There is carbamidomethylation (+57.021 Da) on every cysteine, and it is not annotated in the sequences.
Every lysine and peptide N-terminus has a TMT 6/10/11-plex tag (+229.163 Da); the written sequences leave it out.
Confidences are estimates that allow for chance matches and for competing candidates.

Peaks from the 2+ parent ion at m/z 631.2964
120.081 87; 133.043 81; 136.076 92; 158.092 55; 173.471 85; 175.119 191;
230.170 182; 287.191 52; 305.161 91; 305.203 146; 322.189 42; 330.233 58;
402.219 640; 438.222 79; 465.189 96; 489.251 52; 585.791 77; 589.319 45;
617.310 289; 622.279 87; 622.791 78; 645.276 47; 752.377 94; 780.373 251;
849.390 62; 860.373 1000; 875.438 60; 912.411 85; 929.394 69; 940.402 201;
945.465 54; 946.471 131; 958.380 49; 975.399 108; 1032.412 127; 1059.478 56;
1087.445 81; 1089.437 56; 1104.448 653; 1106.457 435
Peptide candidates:
  GN[+0.9840]SQYCFR [very strong, 99%]
PTMs: deamidation on N2
Elemental formula: C51[13C]4H81N14[15N]O17S
Calculated monoisotopic mass: 1260.5760 Da
Intensity explained: 62%
Bonds covered: 7 of 7
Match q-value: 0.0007
Organism: Chlamydomonas reinhardtii
Observed mass: 1260.578 Da
Peak assignments:
  120.081 immonium F
  133.043 immonium C(cam)
  136.076 immonium Y
  158.092 y1-NH3
  175.119 y1
  230.170 intact tag
  287.191 b1
  305.161 y2-NH3
  322.189 y2
  402.219 b2
  465.189 y3-NH3
  489.251 b3
  589.319 a4
  617.310 b4
  645.276 y4
  752.377 a5
  780.373 b5
  860.373 y6
  912.411 a6
  940.402 b6
  958.380 y7-NH3
  975.399 y7

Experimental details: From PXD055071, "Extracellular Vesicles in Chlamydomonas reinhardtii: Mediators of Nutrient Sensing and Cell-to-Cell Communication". organism=Chlamydomonas reinhardtii. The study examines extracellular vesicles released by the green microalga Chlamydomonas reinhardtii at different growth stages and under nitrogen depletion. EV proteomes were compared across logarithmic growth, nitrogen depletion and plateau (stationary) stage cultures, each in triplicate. Proteins were proteolysed with trypsin. For these measurements the instrument was Orbitrap Fusion and fragmentation was done by HCD.